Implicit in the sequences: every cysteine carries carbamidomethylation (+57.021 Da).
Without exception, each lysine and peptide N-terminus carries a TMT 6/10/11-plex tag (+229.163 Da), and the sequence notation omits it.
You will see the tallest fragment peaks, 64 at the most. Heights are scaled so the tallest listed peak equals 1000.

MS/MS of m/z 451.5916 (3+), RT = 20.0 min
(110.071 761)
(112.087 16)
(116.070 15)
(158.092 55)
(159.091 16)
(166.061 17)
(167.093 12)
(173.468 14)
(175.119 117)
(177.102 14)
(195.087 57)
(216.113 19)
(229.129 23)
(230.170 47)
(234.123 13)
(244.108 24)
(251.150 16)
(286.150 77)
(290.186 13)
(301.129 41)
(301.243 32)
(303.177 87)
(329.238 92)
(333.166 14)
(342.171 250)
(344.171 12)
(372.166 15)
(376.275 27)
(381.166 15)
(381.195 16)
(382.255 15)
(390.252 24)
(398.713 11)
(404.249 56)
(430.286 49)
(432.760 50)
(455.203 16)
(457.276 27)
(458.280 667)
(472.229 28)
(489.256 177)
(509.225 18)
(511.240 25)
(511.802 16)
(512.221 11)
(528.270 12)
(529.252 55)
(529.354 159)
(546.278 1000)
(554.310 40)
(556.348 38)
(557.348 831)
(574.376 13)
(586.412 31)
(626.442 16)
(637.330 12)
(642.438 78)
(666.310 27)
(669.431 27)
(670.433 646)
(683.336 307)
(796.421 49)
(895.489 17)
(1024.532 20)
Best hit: VEVLHGWGAR
Probability correct: 99%
Not ruled out: -
Backbone bonds with an ion: 9 of 9
Precursor neutral mass: 1351.753 Da
Stretches of unproven order: none
Fragment matches: 175.119 y1 +R | 303.177 y3 +GA | 489.256 y4 +W | 546.278 y5 +G | 683.336 y6 +H | 342.171 y6++ | 796.421 y7 +L | 398.713 y7++ | 895.489 y8 +V | 1024.532 y9 +E | 329.238 b1 +V | 458.280 b2 +E | 557.348 b3 +V | 670.433 b4 +L | 404.249 b5++ +H | 432.760 b6++ +G | 554.310 b8++ +WG | 158.092 y1-NH3 | 229.129 y2-NH3 | 286.150 y3-NH3 | 472.229 y4-NH3 | 529.252 y5-NH3 | 666.310 y6-NH3 | 301.243 a1 | 430.286 a2 | 529.354 a3 | 642.438 a4 | 167.093 internal-HG-CO | 195.087 internal-HG | 216.113 internal-GW-CO | 244.108 internal-GW | 251.150 internal-LH | 301.129 internal-GWG | 372.166 internal-GWGA | 381.166 internal-HGW | 110.071 imm. H | 112.087 imm. R-NH3 | 159.091 imm. W | 230.170 tag ion

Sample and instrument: Organism(s): Thermochaetoides thermophila. Experimental condition: strain: CGMCC 3.17990; material: mycelium; medium: CCM medium; time: 3 days growth; temperature: 30, 50 and 55 °C mixed in one TMT set; fraction: 1. The proteins underwent trypsin digestion. Setup: Q Exactive Plus, HCD.